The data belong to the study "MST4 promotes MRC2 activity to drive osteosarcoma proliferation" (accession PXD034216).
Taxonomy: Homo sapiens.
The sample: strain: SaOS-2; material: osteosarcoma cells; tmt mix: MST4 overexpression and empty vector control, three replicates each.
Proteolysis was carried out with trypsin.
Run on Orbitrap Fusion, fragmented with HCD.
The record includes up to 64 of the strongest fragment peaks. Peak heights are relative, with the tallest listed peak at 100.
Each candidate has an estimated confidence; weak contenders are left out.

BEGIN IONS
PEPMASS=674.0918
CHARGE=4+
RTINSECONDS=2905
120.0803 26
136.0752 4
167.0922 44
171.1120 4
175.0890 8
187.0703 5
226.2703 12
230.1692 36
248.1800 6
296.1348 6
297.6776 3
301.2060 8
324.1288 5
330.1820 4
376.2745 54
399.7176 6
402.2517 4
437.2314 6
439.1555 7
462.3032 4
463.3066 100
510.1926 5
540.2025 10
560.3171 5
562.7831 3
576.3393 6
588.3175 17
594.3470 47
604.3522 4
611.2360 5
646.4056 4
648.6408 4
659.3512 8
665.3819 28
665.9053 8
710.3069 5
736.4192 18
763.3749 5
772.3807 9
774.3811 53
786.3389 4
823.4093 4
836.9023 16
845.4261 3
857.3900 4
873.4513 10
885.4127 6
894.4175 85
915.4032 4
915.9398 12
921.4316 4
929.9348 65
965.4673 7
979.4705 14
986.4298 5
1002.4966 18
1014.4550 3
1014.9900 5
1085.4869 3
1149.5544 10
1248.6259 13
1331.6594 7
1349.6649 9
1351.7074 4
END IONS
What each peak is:
  376.2745 y1 +K(+229.16)
  463.3066 y2 +S
  594.3470 y3 +M
  297.6776 y3++
  665.3819 y4 +A
  736.4192 y5 +A
  301.2060 b1 +(+229.16)-A
  402.2517 b2 +T
  588.3175 b4 +GE
  659.3512 b5 +A
  774.3811 b6 +D
  873.4513 b7 +V
  1002.4966 b8 +E
  1149.5544 b9 +F
  1248.6259 b10 +V
  1349.6649 b11 +T
  772.3807 b12++ +H(+57.02)
  836.9023 b13++ +E
  894.4175 b14++ +D
  929.9348 b15++ +A
  979.4705 b16++ +V
  1014.9900 b17++ +A
  576.3393 y3-H2O
  1331.6594 b11-H2O
  763.3749 b12-H2O++
  885.4127 b14-H2O++
  171.1120 int(AV)
  187.0703 int(GE)
  296.1348 int(TH(+57.02))
  324.1288 int(H(+57.02)E)
  439.1555 int(H(+57.02)ED)
  510.1926 int(H(+57.02)EDA)
  540.2025 int(TH(+57.02)ED)
  120.0803 imm(F)
  230.1692 cleaved tag
Possible peptides:
* (+229.16)-ATGEADVEFVTH(+57.02)EDAVAAMSK(+229.16) (very likely, 90%)
Mods: a TMT 6/10/11-plex tag on the N-terminus, carbamidomethylation on H12 and a TMT 6/10/11-plex tag on K21
Elemental formula: C110[13C]8H187N27[15N]2O40S
Bond coverage: 19 of 20
Protein match: Heterogeneous nuclear ribonucleoprotein H3 (HNRNPH3, P31942)
Position in protein: 233-253
Species: Homo sapiens
Stretches of unproven order: G3-E4